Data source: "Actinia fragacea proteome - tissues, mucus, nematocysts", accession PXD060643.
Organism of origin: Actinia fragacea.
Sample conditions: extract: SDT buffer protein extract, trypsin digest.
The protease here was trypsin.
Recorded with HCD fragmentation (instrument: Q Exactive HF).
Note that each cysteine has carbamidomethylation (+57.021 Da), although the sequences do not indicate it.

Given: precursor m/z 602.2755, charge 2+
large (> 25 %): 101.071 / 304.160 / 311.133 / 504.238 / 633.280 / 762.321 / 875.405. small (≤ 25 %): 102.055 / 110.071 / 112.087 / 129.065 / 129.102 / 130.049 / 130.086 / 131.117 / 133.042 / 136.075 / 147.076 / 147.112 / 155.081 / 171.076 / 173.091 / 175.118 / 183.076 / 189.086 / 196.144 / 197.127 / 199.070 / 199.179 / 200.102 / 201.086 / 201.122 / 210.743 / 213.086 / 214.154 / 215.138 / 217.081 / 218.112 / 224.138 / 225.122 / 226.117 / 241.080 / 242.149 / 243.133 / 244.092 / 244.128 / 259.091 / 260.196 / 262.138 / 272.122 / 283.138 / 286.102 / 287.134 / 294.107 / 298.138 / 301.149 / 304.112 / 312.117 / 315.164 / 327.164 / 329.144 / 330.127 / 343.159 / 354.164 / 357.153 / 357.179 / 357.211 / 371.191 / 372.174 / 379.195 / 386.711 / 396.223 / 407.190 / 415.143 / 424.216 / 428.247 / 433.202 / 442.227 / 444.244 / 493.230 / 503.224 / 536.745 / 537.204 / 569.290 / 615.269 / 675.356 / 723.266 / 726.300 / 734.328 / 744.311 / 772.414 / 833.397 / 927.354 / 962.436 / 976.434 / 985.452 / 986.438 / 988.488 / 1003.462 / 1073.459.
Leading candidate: EAQLEEAEER
P(correct): 0.99
Other contenders: none found
Formula: C48H78N14O22; Calculated mass: 1202.5415 Da; Explained intensity: 70%; Bond coverage: 8 of 9; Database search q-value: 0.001; From protein: Tropomyosin-like (LOC116303629, A0A6P8IPS3); Protein positions: 187-196; Observed mass: 1202.536 Da; Cleavage: one end was not made by the enzyme; Residues the ladder does not order: E1-A2
Peak identities: y6 762.321, y7 875.405, b3-H2O 311.133, y5 633.280, Q immonium 101.071, y4 504.238, y2 304.160, b2-H2O 183.076, b3 329.144, y1 175.118, y8-H2O++ 493.230, internal AQ 200.102, a2 173.091, y6-H2O 744.311, y8 1003.462, y3 433.202, b2 201.086, a1 102.055, y8-NH3 986.438, y5-H2O 615.269, internal QL 242.149, internal LE 243.133, b4-H2O 424.216, internal LE-H2O 225.122, internal LE-CO 215.138, internal QL-CO 214.154, internal EE 259.091, internal QLE 371.191, y2-NH3 287.134, internal LEE-H2O 354.164, internal EE-H2O 241.080, b3-NH3 312.117, a3 301.149, y8-H2O 985.452, b4 442.227, internal LEE 372.174, internal EEA 330.127, R-NH3 immonium 112.087